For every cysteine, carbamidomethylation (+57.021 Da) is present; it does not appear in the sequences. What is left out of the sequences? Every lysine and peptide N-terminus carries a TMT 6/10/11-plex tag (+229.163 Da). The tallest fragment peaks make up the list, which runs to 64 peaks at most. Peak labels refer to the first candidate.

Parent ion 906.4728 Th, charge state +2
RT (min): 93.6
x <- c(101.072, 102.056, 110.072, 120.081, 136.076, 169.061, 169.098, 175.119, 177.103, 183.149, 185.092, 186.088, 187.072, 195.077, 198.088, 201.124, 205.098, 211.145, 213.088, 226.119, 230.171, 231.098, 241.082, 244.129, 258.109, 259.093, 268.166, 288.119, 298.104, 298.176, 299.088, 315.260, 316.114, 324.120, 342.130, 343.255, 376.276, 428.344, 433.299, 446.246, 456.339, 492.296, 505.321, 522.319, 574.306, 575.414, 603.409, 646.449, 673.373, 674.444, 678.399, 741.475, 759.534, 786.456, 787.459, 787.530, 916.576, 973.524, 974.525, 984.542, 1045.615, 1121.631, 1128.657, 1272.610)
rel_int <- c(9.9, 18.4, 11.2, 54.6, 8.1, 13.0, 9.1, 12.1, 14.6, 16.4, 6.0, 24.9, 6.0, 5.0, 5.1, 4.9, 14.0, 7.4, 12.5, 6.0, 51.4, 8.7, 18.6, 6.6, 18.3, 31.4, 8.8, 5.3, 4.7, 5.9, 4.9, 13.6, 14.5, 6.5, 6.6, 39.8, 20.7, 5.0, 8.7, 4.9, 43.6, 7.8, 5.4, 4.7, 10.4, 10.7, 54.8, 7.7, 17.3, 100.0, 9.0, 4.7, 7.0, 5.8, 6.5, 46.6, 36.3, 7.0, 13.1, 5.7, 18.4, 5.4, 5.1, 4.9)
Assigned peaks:
| m/z | ion |
|---|---|
| 343.255 | b1 |
| 456.339 | b2 |
| 603.409 | b3 |
| 674.444 | b4 |
| 787.530 | b5 |
| 916.576 | b6 |
| 1045.615 | b7 |
| 258.109 | y2-18 |
| 259.093 | y2-17 |
| 316.114 | y3-17 |
| 1128.657 | b8-18 |
| 315.260 | a1 |
| 428.344 | a2 |
| 575.414 | a3 |
| 646.449 | a4 |
| 759.534 | a5 |
| 169.061 | internal-EG-18 |
| 177.103 | internal-GF-28 |
| 186.088 | internal-GQ |
| 187.072 | internal-EG |
| 205.098 | internal-GF |
| 213.088 | internal-ET-18 |
| 231.098 | internal-ET |
| 288.119 | internal-TEG |
| 101.072 | imm(Q) |
| 102.056 | imm(E) |
| 120.081 | imm(F) |
| 230.171 | cleaved tag |
Putative peptide: LLFAIEETEGFGQE (secure)
Modifications: only the fixed ones
Chemical formula: C80[13C]4H127N16[15N]O27
Monoisotopic mass: 1810.9192 Da
Intensity explained: 70%
Backbone bonds with an ion: 7 of 13
Measured neutral mass: 1810.931 Da

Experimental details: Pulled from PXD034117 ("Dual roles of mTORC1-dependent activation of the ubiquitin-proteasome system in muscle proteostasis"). Sample from Mus musculus. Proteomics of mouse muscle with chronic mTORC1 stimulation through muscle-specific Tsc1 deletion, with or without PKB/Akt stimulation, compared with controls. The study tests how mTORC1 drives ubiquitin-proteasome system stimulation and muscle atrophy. Sample details: material: skeletal muscle. Protease for the digest: trypsin. Instrument = Q Exactive HF.